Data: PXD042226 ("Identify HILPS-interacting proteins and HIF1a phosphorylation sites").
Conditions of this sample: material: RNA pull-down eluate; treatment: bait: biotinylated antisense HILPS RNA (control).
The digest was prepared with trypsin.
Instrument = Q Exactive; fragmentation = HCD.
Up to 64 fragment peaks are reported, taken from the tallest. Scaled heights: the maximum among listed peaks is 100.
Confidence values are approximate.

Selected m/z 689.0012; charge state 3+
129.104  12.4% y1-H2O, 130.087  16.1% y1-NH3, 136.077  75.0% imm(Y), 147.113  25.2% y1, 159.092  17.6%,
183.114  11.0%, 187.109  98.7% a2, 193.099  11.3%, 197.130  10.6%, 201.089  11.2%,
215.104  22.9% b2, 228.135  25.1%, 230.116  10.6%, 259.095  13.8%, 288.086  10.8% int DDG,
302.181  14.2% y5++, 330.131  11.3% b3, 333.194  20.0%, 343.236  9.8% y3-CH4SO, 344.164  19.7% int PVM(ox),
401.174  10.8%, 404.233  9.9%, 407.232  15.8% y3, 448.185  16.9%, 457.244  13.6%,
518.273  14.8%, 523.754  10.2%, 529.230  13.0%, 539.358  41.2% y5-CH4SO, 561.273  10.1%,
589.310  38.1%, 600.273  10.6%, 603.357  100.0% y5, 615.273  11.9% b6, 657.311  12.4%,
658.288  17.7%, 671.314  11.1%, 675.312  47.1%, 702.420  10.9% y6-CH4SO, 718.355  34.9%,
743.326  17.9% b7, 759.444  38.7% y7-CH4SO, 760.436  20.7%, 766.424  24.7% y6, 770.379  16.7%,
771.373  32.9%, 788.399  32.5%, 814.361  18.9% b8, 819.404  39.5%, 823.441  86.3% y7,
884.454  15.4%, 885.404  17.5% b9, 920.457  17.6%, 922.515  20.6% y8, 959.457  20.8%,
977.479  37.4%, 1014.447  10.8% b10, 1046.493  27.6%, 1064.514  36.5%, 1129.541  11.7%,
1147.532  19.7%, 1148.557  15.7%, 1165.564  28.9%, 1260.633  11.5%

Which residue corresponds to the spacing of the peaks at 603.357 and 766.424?
The spacing comes out at 163.067. That corresponds to tyrosine (Y), residue mass 163.063.

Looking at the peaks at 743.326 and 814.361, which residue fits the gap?
Spacing 71.035 -> alanine (A), residue mass 71.037.

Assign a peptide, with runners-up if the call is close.
DVDDGLQAAEEVGYPVM(ox)IK
Estimated confidence: 0.99

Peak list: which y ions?
y1, y3, y5, y6, y7 and y8.